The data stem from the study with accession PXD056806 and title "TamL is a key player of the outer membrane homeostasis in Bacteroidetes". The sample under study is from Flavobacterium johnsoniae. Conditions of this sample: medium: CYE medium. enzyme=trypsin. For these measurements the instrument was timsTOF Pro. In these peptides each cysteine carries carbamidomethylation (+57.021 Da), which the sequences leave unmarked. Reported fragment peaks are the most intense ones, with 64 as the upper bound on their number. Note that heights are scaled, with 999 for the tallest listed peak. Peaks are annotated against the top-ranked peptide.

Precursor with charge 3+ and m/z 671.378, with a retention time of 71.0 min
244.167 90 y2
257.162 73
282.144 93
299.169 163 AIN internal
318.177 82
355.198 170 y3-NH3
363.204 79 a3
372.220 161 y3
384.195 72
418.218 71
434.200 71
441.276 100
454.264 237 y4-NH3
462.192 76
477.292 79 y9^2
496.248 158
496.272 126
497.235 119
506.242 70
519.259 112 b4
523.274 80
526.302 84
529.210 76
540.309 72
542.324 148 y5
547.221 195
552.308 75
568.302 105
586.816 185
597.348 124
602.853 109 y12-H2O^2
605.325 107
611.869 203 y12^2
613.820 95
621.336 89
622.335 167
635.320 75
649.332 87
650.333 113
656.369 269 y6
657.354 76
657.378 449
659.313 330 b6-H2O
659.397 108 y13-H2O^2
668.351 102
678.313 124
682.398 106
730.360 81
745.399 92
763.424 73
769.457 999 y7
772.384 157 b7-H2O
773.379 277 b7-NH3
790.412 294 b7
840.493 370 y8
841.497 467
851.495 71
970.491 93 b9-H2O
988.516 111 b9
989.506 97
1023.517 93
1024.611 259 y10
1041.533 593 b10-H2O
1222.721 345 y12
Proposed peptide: IYNQGTIPTAIAINAVQPK (almost certain, 99%)
Modified residues: none; Theoretical neutral mass: 2011.1102 Da; Share of listed intensity explained: 55%; From protein: Hypothetical lipoprotein (Fjoh_1066, A5FL25); Species: Flavobacterium johnsoniae; Precursor neutral mass: 2011.112 Da